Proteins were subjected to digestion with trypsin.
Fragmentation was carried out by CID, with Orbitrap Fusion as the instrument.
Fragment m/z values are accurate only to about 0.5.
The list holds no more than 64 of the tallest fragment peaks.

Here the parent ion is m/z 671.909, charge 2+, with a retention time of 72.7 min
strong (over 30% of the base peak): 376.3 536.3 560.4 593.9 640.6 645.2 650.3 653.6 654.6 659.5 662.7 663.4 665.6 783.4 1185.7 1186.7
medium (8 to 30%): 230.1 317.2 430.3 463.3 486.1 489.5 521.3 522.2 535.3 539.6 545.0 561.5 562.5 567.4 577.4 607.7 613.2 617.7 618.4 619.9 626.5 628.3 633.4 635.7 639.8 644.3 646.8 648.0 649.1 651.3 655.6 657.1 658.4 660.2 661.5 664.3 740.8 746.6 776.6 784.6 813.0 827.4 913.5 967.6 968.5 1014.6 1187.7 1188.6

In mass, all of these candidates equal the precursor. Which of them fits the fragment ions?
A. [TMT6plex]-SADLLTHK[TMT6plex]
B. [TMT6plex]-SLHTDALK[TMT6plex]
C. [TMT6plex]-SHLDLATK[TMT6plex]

Candidate B.

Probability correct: 99%
Matched peaks: 663.4 is parent-H2O(2+), 560.4 is y3, 783.4 is b5, 650.3 is b4-H2O, 376.3 is y1, 658.4 is y4-NH3, 561.5 is y3 M+1, 913.5 is y6, 430.3 is b2, 651.3 is b4-H2O M+1, 784.6 is b5 M+1, 567.4 is b3, 489.5 is y2, 776.6 is y5, 317.2 is b1, 967.6 is b7